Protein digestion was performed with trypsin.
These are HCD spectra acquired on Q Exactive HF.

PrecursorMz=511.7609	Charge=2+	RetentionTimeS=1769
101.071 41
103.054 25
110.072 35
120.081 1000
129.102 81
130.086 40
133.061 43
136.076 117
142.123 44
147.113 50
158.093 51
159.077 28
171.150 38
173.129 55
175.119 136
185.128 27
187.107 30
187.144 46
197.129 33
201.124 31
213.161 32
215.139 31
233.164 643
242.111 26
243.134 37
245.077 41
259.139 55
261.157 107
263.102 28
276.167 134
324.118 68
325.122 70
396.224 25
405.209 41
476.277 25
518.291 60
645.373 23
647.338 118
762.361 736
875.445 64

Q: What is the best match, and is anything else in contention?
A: FIDELETR [0.99]

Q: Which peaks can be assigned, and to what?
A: {"imm. F": 120.081, "y6": 762.361, "a2": 233.164, "y1": 175.119, "y2": 276.167, "y5": 647.338, "b2": 261.157, "y7": 875.445, "y4": 518.291, "y2-NH3": 259.139, "y1-NH3": 158.093, "int(DE)": 245.077, "y3": 405.209, "int(EL)": 243.134, "int(EL-CO)": 215.139}

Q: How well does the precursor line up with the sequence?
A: The theoretical value, m/z 511.7613, yields a relative error of -0.8 ppm.

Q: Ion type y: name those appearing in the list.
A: y1, y2, y3, y4, y5, y6 and y7.